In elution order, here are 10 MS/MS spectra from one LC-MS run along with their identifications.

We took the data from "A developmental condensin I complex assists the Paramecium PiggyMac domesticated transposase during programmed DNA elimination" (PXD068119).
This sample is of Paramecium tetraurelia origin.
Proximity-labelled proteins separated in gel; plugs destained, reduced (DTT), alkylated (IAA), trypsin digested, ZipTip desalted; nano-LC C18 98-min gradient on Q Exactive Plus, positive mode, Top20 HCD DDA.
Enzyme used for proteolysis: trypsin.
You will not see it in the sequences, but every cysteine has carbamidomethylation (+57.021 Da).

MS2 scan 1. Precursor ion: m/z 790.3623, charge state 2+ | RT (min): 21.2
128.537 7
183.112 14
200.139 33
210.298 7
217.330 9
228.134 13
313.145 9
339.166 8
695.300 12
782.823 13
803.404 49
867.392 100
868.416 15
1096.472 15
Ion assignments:
200.139 a_2
228.134 b_2
339.166 b_3-NH3
695.300 b_6-H2O
803.404 y_7-CH4SO
867.392 y_7
1096.472 y_9
Sequences that fit:
#1 QVQQNDPSQM[Oxidation]FNK, 90%
Modified residues: oxidation on M10
Precursor neutral mass: 1578.710 Da
Order not shown by the fragments: Q1-V2, N5-D6, P7-K13

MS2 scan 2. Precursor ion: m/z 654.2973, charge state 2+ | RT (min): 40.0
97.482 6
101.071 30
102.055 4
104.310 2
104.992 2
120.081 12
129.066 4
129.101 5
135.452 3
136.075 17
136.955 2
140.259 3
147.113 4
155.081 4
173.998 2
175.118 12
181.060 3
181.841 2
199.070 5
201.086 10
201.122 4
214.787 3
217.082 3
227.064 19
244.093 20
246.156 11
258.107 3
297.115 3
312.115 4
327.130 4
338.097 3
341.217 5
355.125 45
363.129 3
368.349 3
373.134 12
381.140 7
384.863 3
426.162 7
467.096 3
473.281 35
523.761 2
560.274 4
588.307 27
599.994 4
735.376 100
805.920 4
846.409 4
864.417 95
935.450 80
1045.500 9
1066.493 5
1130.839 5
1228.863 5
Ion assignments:
101.071 immonium Q
102.055 a_1
120.081 immonium F
175.118 y_1
201.086 int AE
217.082 a_2
227.064 b_2-H2O
244.093 int DQ
246.156 y_2
355.125 b_3-H2O
373.134 b_3
426.162 b_4-H2O
473.281 y_4
588.307 y_5
735.376 y_6
846.409 y_7-H2O
864.417 y_7
935.450 y_8
1045.500 y_9-H2O
Sequences that fit:
#1 EDQAEFDNLAR, 99%
Modified residues: none
Precursor neutral mass: 1306.580 Da
Order not shown by the fragments: E1-Q3, N8-L9

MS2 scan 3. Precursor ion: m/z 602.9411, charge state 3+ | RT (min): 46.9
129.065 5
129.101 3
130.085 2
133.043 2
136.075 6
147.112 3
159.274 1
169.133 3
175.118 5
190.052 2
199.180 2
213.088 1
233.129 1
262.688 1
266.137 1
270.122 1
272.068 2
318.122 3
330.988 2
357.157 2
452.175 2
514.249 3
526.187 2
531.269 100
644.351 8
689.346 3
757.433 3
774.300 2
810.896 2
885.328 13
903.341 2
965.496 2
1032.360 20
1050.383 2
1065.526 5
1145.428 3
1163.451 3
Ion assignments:
133.043 immonium C(cam)
175.118 y_1
266.137 y_4++
272.068 b_2-H2O
318.122 y_2-NH3
357.157 int PVC
452.175 b_7++
514.249 y_4-NH3
531.269 y_4
644.351 y_5
757.433 y_6
885.328 b_7-H2O
903.341 b_7
1032.360 b_8-H2O
1050.383 b_8
1145.428 b_9-H2O
1163.451 b_9
Sequences that fit:
#1 ECSNHFQM[Oxidation]LIPVCR, 90%
Modified residues: oxidation on M8
Precursor neutral mass: 1805.801 Da
Order not shown by the fragments: E1-Q7, P11-C13

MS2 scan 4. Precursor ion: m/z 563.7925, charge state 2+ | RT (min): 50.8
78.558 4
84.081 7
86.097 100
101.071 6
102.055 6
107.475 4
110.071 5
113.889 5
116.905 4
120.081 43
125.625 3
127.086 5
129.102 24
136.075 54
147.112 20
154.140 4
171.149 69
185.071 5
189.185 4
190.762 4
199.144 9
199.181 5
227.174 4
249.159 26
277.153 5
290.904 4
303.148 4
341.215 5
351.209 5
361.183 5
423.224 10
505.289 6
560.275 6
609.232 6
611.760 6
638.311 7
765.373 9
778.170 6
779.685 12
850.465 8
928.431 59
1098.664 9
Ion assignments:
84.081 immonium K-NH3
86.097 immonium L/I
102.055 immonium E
120.081 immonium F
129.102 y_1-H2O
136.075 immonium Y
147.112 y_1
171.149 a_2
199.144 b_2
423.224 y_3
765.373 y_6
928.431 y_7
Sequences that fit:
#1 VVYDNIFEK, 90%
Modified residues: none
Precursor neutral mass: 1125.570 Da
Order not shown by the fragments: D4-I6, F7-E8

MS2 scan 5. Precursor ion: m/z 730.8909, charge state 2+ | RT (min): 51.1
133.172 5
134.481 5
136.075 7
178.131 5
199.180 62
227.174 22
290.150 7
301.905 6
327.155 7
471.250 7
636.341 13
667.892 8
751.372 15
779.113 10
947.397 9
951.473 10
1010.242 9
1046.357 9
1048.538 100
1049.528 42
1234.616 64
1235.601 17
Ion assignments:
136.075 immonium Y
199.180 a_2
227.174 b_2
636.341 y_5
751.372 y_6
951.473 y_8
1048.538 y_9
1234.616 y_11
Sequences that fit:
#1 IIADPTVDGQYIR, 90%
Modified residues: none
Precursor neutral mass: 1459.767 Da
Order not shown by the fragments: A3-D4, T6-V7, G9-R13

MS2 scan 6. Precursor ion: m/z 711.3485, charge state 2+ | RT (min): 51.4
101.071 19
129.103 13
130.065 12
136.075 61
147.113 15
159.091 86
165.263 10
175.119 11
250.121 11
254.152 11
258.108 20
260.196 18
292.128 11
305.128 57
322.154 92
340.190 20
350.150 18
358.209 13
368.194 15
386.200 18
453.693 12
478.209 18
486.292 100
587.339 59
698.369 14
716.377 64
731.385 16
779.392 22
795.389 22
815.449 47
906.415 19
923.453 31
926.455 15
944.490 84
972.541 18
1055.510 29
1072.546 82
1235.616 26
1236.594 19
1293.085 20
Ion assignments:
101.071 immonium Q
129.103 y_1-H2O
136.075 immonium Y
147.113 y_1
159.091 immonium W
258.108 int QE
260.196 y_2
292.128 int YQ
322.154 a_2
350.150 b_2
478.209 b_3
486.292 y_4
587.339 y_5
698.369 y_6-H2O
716.377 y_6
815.449 y_7
944.490 y_8
1055.510 y_9-NH3
1072.546 y_9
1235.616 y_10
Sequences that fit:
#1 WYQEVETPELK, 99%
Modified residues: none
Precursor neutral mass: 1420.682 Da
Order not shown by the fragments: P8-E9

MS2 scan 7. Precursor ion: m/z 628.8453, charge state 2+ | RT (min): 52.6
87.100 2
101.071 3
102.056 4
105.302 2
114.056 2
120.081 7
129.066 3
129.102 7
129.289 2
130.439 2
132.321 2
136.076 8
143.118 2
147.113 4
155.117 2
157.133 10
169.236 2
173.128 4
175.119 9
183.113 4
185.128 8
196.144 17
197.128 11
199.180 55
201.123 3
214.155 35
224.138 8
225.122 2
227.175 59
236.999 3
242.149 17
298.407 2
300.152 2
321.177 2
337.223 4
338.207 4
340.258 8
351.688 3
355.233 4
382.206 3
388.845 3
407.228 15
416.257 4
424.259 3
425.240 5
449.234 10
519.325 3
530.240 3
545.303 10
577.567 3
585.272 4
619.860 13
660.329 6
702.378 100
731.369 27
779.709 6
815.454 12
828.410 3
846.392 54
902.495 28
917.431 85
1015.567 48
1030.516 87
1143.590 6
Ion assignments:
101.071 immonium Q
102.056 immonium E
157.133 int LA-CO
175.119 y_1
185.128 int LA
199.180 a_2
227.175 b_2
300.152 int LAD
340.258 b_3
416.257 y_3
545.303 y_4
660.329 y_5
731.369 y_6
846.392 y_7
917.431 y_8
1030.516 y_9
1143.590 y_10
Sequences that fit:
#1 ILLADADELQR, 99%
Modified residues: none
Precursor neutral mass: 1255.676 Da
Order not shown by the fragments: L9-Q10
Probably co-isolated: QILSLPGVQSSK, charge 2, m/z 628.86; its peaks: y_1 147.113, b_2 242.149, y_3 321.177, b_3 355.233, y_4 449.234, y_7 702.378, y_9 902.495

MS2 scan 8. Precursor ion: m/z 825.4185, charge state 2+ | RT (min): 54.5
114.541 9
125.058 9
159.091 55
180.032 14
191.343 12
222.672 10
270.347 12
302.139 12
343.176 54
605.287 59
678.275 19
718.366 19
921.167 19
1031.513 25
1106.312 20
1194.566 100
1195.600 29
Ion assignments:
159.091 immonium W
343.176 b_3
605.287 y_5
718.366 y_6
1031.513 y_9
1194.566 y_10
Sequences that fit:
#1 VGWLYGQQLSQQDK, 90%
Modified residues: none
Precursor neutral mass: 1648.822 Da
Order not shown by the fragments: V1-W3, G6-Q8, S10-K14

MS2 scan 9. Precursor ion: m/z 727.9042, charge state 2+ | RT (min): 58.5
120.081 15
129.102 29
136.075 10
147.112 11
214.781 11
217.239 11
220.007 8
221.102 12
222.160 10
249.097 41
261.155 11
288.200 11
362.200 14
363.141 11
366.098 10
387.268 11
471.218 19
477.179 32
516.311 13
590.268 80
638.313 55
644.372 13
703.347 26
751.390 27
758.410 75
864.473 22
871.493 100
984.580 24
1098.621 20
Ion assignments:
288.200 y_2
387.268 y_3
471.218 b_4
516.311 y_4
644.372 y_5
758.410 y_6
871.493 y_7
984.580 y_8
1098.621 y_9
Sequences that fit:
#1 LDQNLLNQEVLR, 99%
Modified residues: none
Precursor neutral mass: 1453.794 Da
Order not shown by the fragments: L1-Q3, L11-R12

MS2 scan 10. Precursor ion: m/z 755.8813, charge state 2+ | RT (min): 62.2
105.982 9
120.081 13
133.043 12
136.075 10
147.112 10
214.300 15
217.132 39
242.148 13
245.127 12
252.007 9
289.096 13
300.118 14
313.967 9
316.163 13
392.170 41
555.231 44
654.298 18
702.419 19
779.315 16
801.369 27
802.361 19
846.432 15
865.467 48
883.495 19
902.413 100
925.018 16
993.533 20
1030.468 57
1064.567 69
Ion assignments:
120.081 immonium F
136.075 immonium Y
147.112 y_1
300.118 b_3
316.163 int PFA
702.419 y_7
865.467 y_8
993.533 y_9
1064.567 y_10
Sequences that fit:
#1 SDPFAQYAQTIAAK, 90%
Modified residues: none
Precursor neutral mass: 1509.748 Da
Order not shown by the fragments: S1-P3, A8-A13